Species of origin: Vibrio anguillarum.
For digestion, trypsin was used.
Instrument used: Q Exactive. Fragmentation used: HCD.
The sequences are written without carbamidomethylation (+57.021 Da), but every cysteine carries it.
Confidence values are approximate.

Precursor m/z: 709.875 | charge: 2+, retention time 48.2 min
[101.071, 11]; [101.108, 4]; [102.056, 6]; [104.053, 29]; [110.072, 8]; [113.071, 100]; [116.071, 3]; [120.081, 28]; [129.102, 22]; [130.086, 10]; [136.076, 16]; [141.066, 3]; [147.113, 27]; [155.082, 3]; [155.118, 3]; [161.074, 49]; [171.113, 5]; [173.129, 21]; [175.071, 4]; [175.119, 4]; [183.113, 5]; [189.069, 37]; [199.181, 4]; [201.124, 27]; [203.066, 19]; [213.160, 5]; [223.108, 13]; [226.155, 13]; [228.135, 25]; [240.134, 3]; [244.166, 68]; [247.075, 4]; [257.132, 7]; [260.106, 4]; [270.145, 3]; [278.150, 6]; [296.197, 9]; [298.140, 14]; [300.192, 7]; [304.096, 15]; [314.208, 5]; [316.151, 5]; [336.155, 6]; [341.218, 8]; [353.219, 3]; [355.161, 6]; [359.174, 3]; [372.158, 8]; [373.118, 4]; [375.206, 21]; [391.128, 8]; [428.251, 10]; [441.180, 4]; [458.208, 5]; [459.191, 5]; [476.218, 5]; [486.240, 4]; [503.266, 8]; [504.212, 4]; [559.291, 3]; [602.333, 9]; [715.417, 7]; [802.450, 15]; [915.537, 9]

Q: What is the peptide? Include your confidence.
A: GMDSLLSIVQMPK (prob. 0.99)

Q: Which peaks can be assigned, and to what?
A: y(1) (147.113) | y(2) (244.166) | y(3) (375.206) | y(4) (503.266) | y(5) (602.333) | y(6) (715.417) | y(7) (802.450) | y(8) (915.537) | b(2) (189.069) | b(3) (304.096) | b(4) (391.128) | b(5) (504.212) | y(1)-H2O (129.102) | y(1)-NH3 (130.086) | y(2)-H2O (226.155) | y(4)-NH3 (486.240) | b(4)-H2O (373.118) | a(2) (161.074) | a(5) (476.218) | internal SL-CO (173.129) | internal DS-CO (175.071) | internal SL-H2O (183.113) | internal SL (201.124) | internal DS (203.066) | internal IV (213.160) | internal VQ (228.135) | internal MD (247.075) | internal QM (260.106) | internal SLL-H2O (296.197) | internal DSL-H2O (298.140) | internal SIV (300.192) | internal SLL (314.208) | internal DSL (316.151) | internal IVQ (341.218) | internal VQM (359.174) | internal SIVQ (428.251) | immonium Q (101.071) | immonium K (101.108) | immonium M (104.053)